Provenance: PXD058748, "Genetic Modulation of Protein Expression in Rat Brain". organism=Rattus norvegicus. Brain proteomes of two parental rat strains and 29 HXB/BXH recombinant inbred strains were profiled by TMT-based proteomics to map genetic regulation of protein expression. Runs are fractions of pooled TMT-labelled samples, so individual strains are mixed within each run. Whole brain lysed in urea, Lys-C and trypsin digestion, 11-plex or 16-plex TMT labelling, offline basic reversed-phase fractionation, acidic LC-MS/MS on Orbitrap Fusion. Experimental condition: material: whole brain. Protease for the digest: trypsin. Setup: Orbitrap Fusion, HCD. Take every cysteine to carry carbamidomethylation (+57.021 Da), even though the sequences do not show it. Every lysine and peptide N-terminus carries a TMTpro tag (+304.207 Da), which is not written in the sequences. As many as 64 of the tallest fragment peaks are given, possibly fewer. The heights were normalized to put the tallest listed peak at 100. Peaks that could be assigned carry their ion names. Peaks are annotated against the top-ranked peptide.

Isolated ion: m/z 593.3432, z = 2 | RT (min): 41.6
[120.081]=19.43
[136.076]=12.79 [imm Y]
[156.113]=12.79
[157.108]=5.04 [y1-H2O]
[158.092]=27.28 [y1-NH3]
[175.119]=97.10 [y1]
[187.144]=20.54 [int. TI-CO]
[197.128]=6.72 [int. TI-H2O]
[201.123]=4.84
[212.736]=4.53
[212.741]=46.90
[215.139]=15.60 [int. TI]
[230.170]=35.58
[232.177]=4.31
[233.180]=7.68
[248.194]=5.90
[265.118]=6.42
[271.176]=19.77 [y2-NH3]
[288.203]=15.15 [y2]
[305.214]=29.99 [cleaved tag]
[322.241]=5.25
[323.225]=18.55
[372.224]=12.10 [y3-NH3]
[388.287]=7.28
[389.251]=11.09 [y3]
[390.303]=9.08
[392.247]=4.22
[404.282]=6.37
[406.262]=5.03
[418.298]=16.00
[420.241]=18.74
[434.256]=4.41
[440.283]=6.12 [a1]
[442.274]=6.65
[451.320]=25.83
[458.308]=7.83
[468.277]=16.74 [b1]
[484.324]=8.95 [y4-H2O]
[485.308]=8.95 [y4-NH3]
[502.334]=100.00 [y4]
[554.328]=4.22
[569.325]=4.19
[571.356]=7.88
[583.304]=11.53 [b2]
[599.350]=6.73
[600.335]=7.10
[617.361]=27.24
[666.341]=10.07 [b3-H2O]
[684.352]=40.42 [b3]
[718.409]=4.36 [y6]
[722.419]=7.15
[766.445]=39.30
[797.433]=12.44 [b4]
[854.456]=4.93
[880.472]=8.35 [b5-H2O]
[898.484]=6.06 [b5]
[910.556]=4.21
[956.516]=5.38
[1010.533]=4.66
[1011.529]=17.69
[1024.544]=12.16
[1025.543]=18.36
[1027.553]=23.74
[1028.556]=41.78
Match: YDTITLR
Confidence: low, 60%
Close rivals: YDITTLR (very low, 15%)
Precursor neutral mass: 1184.672 Da